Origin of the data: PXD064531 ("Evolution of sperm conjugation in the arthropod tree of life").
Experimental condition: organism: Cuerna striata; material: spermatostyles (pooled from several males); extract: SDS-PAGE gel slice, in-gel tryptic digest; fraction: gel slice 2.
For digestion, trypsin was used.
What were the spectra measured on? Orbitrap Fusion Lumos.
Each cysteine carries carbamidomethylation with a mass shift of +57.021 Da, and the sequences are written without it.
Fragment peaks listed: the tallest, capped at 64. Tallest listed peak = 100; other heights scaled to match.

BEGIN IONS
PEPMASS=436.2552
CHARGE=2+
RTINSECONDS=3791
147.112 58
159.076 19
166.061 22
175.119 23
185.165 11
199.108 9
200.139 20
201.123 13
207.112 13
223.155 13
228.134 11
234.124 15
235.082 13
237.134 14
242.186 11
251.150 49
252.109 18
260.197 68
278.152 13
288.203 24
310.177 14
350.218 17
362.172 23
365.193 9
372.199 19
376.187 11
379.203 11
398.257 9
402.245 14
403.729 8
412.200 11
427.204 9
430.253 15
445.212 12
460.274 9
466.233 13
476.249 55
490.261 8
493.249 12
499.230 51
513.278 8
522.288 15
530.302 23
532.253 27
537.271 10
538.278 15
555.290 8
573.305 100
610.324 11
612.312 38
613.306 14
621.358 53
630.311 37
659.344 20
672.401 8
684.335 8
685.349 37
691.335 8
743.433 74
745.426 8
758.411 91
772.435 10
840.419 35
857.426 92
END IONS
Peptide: IHVFDLK
P(correct): 95%
Molecular formula: C42H66N10O10
Matched intensity: 33%
Precursor neutral mass: 870.496 Da
Matched peaks:
147.112: y1
223.155: a2
242.186: y2-H2O
251.150: b2
260.197: y2
350.218: b3
362.172: internal-VFD
376.187: internal-FDL
499.230: internal-HVFD
522.288: y4
612.312: b5
621.358: y5
758.411: y6
Further peaks fit a co-eluting peptide: NHLQHLNIAKPPTMK (4+, m/z 436.24): b2 252.109, y2 278.152, b3 365.193, y3 379.203, y4 476.249, b4 493.249, y5 573.305, b5 630.311, y7 772.435